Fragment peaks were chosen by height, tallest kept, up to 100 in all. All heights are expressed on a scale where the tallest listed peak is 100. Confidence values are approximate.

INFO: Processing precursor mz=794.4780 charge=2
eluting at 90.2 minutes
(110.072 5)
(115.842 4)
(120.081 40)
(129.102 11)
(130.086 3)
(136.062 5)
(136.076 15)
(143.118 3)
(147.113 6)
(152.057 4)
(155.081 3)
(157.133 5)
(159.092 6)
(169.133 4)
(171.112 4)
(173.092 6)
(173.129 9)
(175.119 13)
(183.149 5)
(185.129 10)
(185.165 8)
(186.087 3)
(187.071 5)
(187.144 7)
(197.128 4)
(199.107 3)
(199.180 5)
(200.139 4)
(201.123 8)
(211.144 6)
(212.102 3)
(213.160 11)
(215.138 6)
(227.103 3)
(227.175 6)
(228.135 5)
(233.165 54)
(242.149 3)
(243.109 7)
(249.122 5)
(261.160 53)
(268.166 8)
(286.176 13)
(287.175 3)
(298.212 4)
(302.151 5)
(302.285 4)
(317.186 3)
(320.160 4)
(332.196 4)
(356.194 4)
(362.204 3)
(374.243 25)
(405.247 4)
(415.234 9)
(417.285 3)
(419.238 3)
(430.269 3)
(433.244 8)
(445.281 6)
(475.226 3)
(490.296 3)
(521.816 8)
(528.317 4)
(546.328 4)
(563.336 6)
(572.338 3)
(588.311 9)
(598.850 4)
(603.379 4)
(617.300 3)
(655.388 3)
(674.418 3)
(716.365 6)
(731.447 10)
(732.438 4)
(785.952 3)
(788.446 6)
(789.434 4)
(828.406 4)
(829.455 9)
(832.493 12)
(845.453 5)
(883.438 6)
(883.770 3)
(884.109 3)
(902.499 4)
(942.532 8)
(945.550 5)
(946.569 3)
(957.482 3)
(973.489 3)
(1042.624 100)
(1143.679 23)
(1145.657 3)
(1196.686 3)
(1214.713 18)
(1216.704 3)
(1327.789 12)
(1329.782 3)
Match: FILATPLTGALTTIR - 99%
Modified residues: none; Calculated monoisotopic mass: 1586.9396 Da; Intensity explained: 64%; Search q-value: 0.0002; Organism: Ectocarpus siliculosus
Peak assignments: 120.081 -> imm F, 155.081 -> internal-AT-H2O, 157.133 -> internal-LA-CO, 171.112 -> internal-TP-CO, 173.092 -> internal-AT, 175.119 -> y1, 183.149 -> internal-PL-CO, 185.129 -> internal-LA, 187.144 -> internal-LT-CO, 197.128 -> internal-LT-H2O, 199.107 -> internal-TP, 199.180 -> internal-IL-CO, 211.144 -> internal-PL, 215.138 -> internal-LT, 227.175 -> internal-IL, 233.165 -> a2, 242.149 -> internal-GAL, 261.160 -> b2, 268.166 -> internal-LAT-H2O, 286.176 -> internal-LAT, 298.212 -> internal-ILA, 374.243 -> b3, 417.285 -> a4, 445.281 -> b4, 490.296 -> y4, 521.816 -> y10^2, 528.317 -> b5-H2O, 546.328 -> b5, 563.336 -> y11-H2O^2, 572.338 -> y11^2, 598.850 -> y12-H2O^2, 603.379 -> y5, 655.388 -> y13-H2O^2, 674.418 -> y6, 731.447 -> y7, 785.952 -> parent-NH3^2, 832.493 -> y8, 1042.624 -> y10, 1143.679 -> y11, 1196.686 -> y12-H2O, 1214.713 -> y12, 1327.789 -> y13

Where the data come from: This one is from Ectocarpus siliculosus. Experimental condition: strain: Ec32; material: histones from isolated nuclei; extract: acid-extracted histones, SDS-PAGE gel band, protease digest. Enzyme used for proteolysis: trypsin. The peptide ions were fragmented by HCD; the mass spectrometer was Q Exactive HF-X.